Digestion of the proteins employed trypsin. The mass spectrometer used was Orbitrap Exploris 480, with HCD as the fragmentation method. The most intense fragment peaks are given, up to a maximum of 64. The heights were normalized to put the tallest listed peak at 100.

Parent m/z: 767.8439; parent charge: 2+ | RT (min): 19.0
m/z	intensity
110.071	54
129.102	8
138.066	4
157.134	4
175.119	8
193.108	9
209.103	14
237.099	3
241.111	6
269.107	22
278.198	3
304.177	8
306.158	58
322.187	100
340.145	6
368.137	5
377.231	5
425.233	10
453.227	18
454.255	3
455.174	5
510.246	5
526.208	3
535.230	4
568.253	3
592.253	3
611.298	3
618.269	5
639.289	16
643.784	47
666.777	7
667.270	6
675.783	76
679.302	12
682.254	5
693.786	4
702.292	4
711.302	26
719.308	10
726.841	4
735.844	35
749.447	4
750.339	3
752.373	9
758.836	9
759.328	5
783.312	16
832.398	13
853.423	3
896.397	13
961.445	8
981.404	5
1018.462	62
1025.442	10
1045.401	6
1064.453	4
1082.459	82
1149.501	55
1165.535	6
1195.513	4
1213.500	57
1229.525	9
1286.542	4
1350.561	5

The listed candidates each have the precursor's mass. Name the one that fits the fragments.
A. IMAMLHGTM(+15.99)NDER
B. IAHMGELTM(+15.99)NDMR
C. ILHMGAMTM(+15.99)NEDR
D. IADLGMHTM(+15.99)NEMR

(B)
Matched fragment ions of the b and y series: 2 for A, 18 for B, 2 for C and 7 for D.

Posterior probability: 0.99
Interpreted peaks: 175.12 = y1, 306.16 = y2, 535.23 = y4, 783.31 = y6, 896.40 = y7, 1025.44 = y8, 1082.46 = y9, 1213.50 = y10, 1350.56 = y11, 675.78 = y11(2+), 711.30 = y12(2+), 322.19 = b3, 453.23 = b4, 510.25 = b5, 639.29 = b6, 752.37 = b7, 853.42 = b8, 1229.53 = b11, 618.27 = y5-64, 719.31 = y6-64, 832.40 = y7-64, 961.45 = y8-64, 1018.46 = y9-64, 1064.45 = y9-18, 1149.50 = y10-64, 643.78 = y11-64(2+), 666.78 = y11-18(2+), 667.27 = y11-17(2+), 679.30 = y12-64(2+), 702.29 = y12-18(2+), 304.18 = b3-18, 1165.54 = b11-64, 157.13 = a2, 425.23 = a4, 611.30 = a6, 735.84 = p-64(2+), 758.84 = p-18(2+), 759.33 = p-17(2+), 209.10 = internal AH, 241.11 = internal HM-28, 269.11 = internal HM, 340.15 = internal AHM, 455.17 = internal HMGE, 110.07 = immonium H